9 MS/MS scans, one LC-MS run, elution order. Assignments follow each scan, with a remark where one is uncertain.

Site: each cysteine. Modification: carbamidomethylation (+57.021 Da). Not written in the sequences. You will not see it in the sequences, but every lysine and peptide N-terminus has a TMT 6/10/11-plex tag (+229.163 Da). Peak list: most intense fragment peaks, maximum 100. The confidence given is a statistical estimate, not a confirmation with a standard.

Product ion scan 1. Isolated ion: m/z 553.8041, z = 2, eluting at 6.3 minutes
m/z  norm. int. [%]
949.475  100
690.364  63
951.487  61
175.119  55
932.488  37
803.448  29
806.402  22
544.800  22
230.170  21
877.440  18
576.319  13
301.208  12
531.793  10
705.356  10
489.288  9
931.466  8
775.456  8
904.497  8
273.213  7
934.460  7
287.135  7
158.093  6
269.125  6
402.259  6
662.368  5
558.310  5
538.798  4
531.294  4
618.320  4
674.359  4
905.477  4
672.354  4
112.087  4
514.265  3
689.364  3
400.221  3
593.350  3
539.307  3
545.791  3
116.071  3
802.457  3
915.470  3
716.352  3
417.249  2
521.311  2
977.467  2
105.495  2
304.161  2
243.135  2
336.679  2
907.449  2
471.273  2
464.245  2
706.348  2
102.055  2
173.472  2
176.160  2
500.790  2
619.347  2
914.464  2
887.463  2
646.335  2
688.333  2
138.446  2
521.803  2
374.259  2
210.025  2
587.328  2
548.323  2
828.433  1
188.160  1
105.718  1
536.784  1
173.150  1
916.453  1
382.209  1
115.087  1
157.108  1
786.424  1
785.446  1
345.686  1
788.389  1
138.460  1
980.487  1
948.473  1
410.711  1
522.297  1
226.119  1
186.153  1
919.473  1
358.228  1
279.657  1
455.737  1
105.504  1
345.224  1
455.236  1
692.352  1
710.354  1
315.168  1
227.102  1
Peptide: ATSSVQER
Estimated probability: 0.45
Lower-ranked matches: ATSVSQER, 0.10
The peaks leave doubt about the order of one residue pair.
Annotated peaks (best match): 102.055 = Imm-E, 112.087 = Imm-R-NH3, 157.108 = y1-H2O, 158.093 = y1-NH3, 175.119 = y1, 230.170 = intact tag, 273.213 = a1, 287.135 = y2-NH3, 301.208 = b1, 304.161 = y2, 315.168 = internal-SVQ, 374.259 = a2, 402.259 = b2, 471.273 = b3-H2O, 489.288 = b3, 514.265 = y4-NH3, 531.294 = y4, 544.800 = parent-H2O^2, 548.323 = a4, 558.310 = b4-H2O, 576.319 = b4, 618.320 = y5, 688.333 = y6-NH3, 705.356 = y6, 775.456 = a6, 786.424 = b6-NH3, 788.389 = y7-H2O, 803.448 = b6, 806.402 = y7, 904.497 = a7, 915.470 = b7-NH3, 932.488 = b7

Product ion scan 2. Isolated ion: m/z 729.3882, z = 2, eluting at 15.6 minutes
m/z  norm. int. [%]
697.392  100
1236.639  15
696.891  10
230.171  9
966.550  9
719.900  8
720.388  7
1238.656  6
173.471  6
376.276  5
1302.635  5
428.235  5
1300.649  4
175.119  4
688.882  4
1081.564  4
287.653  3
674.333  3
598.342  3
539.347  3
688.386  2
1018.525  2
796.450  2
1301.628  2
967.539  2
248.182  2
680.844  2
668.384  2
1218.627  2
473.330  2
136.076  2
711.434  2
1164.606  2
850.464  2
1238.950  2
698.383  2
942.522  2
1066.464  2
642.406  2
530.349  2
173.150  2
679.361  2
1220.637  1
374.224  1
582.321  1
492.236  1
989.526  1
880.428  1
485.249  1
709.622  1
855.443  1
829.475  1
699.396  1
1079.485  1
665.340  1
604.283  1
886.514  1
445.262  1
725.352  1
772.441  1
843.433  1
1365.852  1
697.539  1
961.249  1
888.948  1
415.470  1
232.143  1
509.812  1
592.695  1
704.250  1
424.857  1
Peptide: M[Oxidation]DGLQEYK
Estimated probability: 0.90
Annotated peaks: 136.076 = Imm-Y, 230.171 = intact tag, 376.276 = y1, 428.235 = b2-CH4SO, 492.236 = b2, 539.347 = y2, 598.342 = b4-CH4SO, 668.384 = y3, 697.392 = parent-CH4SO^2, 720.388 = parent-H2O^2, 796.450 = y4, 855.443 = b6-CH4SO, 966.550 = y6, 1081.564 = y7

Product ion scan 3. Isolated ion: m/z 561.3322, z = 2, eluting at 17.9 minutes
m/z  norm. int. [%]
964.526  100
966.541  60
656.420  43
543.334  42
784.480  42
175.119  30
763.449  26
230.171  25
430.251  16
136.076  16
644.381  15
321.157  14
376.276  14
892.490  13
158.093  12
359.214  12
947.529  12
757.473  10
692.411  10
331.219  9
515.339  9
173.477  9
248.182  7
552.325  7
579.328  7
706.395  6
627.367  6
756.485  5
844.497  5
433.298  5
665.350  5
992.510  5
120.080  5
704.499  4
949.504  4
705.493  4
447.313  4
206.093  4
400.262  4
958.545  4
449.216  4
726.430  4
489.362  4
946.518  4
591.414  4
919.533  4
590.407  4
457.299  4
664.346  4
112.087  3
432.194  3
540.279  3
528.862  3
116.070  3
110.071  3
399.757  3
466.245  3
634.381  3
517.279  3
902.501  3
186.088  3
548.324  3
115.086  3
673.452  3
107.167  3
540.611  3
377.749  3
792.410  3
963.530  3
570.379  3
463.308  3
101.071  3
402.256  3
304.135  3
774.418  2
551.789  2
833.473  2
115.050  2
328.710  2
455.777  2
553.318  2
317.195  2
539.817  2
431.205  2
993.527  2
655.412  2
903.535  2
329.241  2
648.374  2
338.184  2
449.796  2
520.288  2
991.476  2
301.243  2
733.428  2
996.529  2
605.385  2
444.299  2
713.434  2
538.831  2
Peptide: EALLQYR
Estimated probability: 0.99
Annotated peaks: 101.071 = Imm-Q, 112.087 = Imm-R-NH3, 136.076 = Imm-Y, 158.093 = y1-NH3, 175.119 = y1, 230.171 = intact tag, 321.157 = y2-NH3, 331.219 = a1, 338.184 = y2, 359.214 = b1, 402.256 = a2, 430.251 = b2, 449.216 = y3-NH3, 466.245 = y3, 515.339 = a3, 543.334 = b3, 552.325 = parent-H2O^2, 579.328 = y4, 656.420 = b4, 692.411 = y5, 756.485 = a5, 763.449 = y6, 784.480 = b5

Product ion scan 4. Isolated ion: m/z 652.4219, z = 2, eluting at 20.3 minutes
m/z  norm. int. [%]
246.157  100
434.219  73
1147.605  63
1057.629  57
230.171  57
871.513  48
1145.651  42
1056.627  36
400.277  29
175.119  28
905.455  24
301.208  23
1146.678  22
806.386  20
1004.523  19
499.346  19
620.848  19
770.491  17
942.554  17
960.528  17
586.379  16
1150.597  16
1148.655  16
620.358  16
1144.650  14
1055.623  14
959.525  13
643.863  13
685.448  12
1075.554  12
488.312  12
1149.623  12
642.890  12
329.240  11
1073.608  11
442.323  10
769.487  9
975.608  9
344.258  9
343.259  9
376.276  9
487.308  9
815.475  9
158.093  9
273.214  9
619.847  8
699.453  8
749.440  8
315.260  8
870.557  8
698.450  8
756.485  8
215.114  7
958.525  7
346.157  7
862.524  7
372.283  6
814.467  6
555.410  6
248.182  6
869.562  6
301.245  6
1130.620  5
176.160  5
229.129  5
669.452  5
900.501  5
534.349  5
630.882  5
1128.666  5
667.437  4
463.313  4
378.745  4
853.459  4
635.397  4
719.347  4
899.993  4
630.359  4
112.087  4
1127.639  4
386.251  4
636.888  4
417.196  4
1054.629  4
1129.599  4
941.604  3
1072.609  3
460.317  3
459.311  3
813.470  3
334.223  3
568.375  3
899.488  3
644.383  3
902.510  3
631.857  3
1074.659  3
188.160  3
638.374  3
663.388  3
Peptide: VLLNTASK
Estimated probability: 0.90
Annotated peaks: 230.171 = intact tag, 301.245 = a1, 329.240 = b1, 376.276 = y1, 442.323 = b2, 463.313 = y2, 488.312 = y7^2, 534.349 = y3, 555.410 = b3, 635.397 = y4, 669.452 = b4, 749.440 = y5, 770.491 = b5, 862.524 = y6, 975.608 = y7
Likely interfering peptide: AVVSVADAMGR, 2+, precursor 652.86. Ions: 175.119 = y1, 400.277 = b2, 434.219 = y4, 499.346 = b3, 586.379 = b4, 685.448 = b5, 756.485 = b6, 806.386 = y8, 871.513 = b7, 905.455 = y9, 942.554 = b8, 1004.523 = y10, 1130.620 = b10

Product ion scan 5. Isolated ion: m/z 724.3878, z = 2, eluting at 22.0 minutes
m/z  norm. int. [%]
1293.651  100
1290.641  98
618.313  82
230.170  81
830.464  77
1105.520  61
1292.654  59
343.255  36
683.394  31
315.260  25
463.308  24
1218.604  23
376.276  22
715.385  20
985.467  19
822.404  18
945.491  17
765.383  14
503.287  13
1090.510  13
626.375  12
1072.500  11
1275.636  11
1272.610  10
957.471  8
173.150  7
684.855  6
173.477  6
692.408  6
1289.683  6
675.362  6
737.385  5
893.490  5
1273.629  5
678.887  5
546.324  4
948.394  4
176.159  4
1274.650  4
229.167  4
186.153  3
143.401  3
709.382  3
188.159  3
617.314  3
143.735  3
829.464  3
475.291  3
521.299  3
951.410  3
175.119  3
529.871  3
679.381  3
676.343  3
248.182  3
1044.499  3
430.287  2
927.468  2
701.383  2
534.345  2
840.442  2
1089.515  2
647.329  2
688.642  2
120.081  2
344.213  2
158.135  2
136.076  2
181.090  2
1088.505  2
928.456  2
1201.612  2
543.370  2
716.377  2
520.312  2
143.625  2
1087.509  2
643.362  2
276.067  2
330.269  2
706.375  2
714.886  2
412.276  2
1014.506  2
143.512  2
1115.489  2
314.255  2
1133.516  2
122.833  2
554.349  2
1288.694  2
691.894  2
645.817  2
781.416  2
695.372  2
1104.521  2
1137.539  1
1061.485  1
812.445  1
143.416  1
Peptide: ICDFGYSK
Estimated probability: 0.99
Annotated peaks: 120.081 = Imm-F, 136.076 = Imm-Y, 230.170 = intact tag, 276.067 = internal-CD, 315.260 = a1, 343.255 = b1, 376.276 = y1, 463.308 = y2, 475.291 = a2, 503.287 = b2, 618.313 = b3, 626.375 = y3, 683.394 = y4, 715.385 = parent-H2O^2, 737.385 = a4, 765.383 = b4, 812.445 = y5-H2O, 822.404 = b5, 830.464 = y5, 928.456 = y6-NH3, 945.491 = y6, 957.471 = a6, 985.467 = b6, 1044.499 = a7, 1072.500 = b7, 1087.509 = y7-H2O, 1088.505 = y7-H2O isotope, 1089.515 = y7-H2O 2nd isotope, 1105.520 = y7

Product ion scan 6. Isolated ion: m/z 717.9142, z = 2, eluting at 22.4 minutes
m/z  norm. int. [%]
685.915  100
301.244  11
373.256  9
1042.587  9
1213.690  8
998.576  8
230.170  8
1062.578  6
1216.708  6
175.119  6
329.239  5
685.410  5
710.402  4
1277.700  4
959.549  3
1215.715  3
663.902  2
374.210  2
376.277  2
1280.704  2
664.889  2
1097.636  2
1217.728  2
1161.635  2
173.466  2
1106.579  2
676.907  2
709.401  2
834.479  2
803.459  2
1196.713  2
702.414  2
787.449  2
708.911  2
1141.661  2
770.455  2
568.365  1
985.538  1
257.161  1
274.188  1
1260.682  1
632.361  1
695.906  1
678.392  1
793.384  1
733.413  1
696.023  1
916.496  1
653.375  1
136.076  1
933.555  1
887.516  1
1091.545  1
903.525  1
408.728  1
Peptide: VM[Oxidation]GVTTLDVVR
Estimated probability: 0.99
Annotated peaks: 175.119 = y1, 230.170 = intact tag, 257.161 = y2-NH3, 274.188 = y2, 301.244 = a1, 329.239 = b1, 373.256 = y3, 568.365 = b4-CH4SO, 632.361 = b4, 685.915 = parent-CH4SO^2, 702.414 = y6, 708.911 = parent-H2O^2, 709.401 = parent-NH3^2, 733.413 = b5, 770.455 = b6-CH4SO, 803.459 = y7, 959.549 = y9, 998.576 = b8-CH4SO, 1042.587 = y10-CH4SO, 1062.578 = b8, 1097.636 = b9-CH4SO, 1106.579 = y10, 1161.635 = b9, 1196.713 = b10-CH4SO, 1260.682 = b10

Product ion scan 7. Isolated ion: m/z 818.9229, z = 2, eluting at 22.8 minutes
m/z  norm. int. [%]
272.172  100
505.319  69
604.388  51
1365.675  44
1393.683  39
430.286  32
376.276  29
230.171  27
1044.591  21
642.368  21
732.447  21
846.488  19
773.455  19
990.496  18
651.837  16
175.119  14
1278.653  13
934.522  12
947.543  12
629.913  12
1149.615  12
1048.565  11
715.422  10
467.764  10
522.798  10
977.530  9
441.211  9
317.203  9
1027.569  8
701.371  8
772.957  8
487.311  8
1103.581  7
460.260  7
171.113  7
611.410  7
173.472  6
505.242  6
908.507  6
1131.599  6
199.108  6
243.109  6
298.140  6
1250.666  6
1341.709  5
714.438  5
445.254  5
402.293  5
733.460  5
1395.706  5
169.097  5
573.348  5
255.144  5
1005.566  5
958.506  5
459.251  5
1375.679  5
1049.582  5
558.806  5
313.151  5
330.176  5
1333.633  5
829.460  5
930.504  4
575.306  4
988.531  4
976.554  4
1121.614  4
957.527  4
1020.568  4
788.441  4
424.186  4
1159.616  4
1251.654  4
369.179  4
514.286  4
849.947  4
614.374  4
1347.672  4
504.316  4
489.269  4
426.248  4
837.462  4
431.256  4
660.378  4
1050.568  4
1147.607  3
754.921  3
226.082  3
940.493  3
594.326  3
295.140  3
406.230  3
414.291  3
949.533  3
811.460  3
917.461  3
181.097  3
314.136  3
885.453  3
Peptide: TELSQSDIFDPR
Estimated probability: 0.99
Annotated peaks: 175.119 = y1, 230.171 = intact tag, 255.144 = y2-NH3, 272.172 = y2, 460.260 = b2, 573.348 = b3, 642.368 = b4-H2O, 660.378 = b4, 788.441 = b5, 990.496 = b7, 1103.581 = b8, 1347.672 = b10-H2O, 1365.675 = b10

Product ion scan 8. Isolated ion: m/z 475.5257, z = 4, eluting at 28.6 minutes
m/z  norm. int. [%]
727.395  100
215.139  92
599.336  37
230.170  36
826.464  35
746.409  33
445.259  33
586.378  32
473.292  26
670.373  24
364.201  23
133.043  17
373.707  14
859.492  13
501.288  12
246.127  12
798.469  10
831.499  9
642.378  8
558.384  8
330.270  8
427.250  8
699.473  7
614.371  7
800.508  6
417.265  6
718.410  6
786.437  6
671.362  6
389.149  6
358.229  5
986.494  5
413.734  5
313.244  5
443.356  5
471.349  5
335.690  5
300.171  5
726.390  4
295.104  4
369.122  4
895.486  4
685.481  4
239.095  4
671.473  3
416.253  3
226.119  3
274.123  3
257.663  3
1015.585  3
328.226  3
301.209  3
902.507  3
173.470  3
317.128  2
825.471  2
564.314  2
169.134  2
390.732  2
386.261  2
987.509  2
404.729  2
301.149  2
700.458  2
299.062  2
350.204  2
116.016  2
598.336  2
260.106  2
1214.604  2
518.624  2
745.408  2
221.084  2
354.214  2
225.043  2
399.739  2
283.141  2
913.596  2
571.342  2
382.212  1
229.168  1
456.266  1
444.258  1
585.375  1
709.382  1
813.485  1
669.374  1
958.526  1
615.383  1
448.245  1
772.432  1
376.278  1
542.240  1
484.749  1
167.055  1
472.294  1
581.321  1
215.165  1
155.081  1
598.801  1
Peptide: AGSPGAGVCIDKLPV
Estimated probability: 0.99
Annotated peaks: 133.043 = Imm-C(cam), 155.081 = internal-PG, 215.139 = y2, 226.119 = internal-PGA, 230.170 = intact tag, 246.127 = internal-CI-CO, 260.106 = internal-VC, 274.123 = internal-CI, 283.141 = internal-PGAG, 301.209 = b1, 317.128 = internal-GVC, 328.226 = y3, 358.229 = b2, 382.212 = internal-PGAGV, 389.149 = internal-CID, 417.265 = a3, 427.250 = b3-H2O, 443.356 = internal-KL-CO, 445.259 = b3, 471.349 = internal-KL, 473.292 = internal-DK, 542.240 = internal-PGAGVC, 571.342 = a5, 581.321 = b5-H2O, 586.378 = internal-IDK, 599.336 = b5, 642.378 = a6, 670.373 = b6, 685.481 = y4, 709.382 = b7-H2O, 727.395 = b7, 746.409 = internal-CIDK, 786.437 = b12^2, 798.469 = a8, 800.508 = y5, 826.464 = b8, 913.596 = y6, 986.494 = b9, 1214.604 = b11

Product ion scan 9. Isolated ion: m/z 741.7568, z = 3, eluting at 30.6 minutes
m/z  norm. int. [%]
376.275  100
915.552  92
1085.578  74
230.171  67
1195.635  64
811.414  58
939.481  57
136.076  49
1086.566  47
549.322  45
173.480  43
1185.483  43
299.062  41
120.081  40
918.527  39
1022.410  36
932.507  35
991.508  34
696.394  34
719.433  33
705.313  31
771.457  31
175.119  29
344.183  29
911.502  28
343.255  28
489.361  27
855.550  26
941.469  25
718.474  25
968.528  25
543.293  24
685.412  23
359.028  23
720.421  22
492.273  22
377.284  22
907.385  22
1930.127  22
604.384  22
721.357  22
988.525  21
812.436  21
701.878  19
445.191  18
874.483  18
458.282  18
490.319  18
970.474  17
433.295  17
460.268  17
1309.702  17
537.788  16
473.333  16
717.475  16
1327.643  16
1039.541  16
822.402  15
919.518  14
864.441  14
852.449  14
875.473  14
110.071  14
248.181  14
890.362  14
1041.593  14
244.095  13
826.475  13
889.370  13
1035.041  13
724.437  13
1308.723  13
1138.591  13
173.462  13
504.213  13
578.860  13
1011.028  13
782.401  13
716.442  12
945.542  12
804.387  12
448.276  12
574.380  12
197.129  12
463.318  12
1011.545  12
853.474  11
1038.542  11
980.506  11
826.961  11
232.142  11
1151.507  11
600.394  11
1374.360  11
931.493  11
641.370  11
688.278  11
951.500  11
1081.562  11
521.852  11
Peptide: GVTIGNFYGGIPVTQNK
Estimated probability: 0.99
Annotated peaks: 120.081 = Imm-F, 136.076 = Imm-Y, 230.171 = intact tag, 376.275 = y1, 458.282 = y6^2, 490.319 = y2, 600.394 = b4, 719.433 = y4, 771.457 = b6, 812.436 = y13^2, 915.552 = y6, 918.527 = b7, 919.518 = y15^2, 1138.591 = b9, 1195.635 = b10, 1308.723 = b11

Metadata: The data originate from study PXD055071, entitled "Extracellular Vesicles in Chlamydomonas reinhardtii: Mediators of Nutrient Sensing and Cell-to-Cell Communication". Sample source (organism): Chlamydomonas reinhardtii. Sample conditions: material: extracellular vesicles from culture medium. enzyme=trypsin. Setup: Orbitrap Fusion, HCD.